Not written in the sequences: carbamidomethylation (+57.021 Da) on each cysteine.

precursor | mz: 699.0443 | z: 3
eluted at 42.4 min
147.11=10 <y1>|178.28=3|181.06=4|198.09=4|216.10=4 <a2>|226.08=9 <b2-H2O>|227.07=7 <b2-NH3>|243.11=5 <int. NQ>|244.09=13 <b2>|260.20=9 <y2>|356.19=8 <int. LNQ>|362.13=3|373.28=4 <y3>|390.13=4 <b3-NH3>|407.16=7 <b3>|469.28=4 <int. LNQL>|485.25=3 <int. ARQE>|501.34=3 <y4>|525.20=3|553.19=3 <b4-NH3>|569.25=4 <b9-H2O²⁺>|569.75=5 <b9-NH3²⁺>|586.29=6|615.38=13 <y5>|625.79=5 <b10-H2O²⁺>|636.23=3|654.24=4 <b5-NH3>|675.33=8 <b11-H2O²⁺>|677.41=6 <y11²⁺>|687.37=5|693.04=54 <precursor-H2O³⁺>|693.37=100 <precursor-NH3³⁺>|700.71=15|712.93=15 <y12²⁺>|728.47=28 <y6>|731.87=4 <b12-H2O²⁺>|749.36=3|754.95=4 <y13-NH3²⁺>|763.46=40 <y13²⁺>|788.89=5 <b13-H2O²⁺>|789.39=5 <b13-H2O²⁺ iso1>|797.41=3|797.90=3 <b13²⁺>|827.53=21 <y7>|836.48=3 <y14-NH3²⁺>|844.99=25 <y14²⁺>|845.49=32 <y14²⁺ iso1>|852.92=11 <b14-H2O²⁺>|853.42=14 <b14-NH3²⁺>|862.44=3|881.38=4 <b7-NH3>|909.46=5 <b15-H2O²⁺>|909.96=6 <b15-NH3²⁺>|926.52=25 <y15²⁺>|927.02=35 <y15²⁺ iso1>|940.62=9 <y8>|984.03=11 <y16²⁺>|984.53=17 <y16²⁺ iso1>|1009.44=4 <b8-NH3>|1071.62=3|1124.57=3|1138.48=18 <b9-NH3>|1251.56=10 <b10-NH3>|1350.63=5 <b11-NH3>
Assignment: QDYYTARQELVLNQLIK
Reliability: near certain, 99%
Mods: none; Elemental formula: C94H151N25O29; Theoretical neutral mass: 2094.1110 Da; Matched intensity: 91%; Bonds covered: 14 of 16; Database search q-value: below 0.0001

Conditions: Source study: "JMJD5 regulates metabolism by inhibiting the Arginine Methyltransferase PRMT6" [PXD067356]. Species listed for the study: Homo sapiens and Mus musculus. Sample details: genotype: JMJD5 catalytically dead mutant. The peptides result from digestion with trypsin. Peptides were fragmented with HCD and the spectra were recorded on Orbitrap Fusion Lumos.